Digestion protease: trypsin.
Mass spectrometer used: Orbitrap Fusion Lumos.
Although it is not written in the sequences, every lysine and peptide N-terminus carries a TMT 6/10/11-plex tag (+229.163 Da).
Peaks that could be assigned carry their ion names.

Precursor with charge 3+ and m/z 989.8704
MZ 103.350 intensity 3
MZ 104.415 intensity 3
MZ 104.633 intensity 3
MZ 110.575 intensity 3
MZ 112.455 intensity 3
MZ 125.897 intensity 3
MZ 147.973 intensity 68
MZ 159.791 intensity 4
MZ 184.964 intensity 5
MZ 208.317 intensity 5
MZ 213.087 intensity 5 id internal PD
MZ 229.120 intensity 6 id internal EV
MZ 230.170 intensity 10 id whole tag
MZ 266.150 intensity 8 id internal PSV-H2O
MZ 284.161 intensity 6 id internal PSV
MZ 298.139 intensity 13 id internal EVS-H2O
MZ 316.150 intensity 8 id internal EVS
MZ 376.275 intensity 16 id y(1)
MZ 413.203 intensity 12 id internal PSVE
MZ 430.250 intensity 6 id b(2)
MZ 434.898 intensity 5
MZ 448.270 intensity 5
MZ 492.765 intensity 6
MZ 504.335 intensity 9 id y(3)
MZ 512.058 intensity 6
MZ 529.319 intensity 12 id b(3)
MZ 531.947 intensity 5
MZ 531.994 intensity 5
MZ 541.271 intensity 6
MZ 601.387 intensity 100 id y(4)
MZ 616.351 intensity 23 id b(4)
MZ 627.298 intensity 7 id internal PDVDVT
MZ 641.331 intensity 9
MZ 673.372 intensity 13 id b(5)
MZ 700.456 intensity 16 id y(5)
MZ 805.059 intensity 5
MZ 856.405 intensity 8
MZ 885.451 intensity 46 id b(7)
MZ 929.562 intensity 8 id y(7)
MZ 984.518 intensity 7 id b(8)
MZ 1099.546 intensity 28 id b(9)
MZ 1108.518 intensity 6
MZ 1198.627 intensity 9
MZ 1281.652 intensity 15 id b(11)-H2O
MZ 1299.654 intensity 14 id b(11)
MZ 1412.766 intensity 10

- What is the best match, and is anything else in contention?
  AEVSGPDVDVTLPSVEVDTQVPGAK
Certainty: confident, 99%

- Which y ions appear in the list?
  y1, y3, y4, y5 and y7.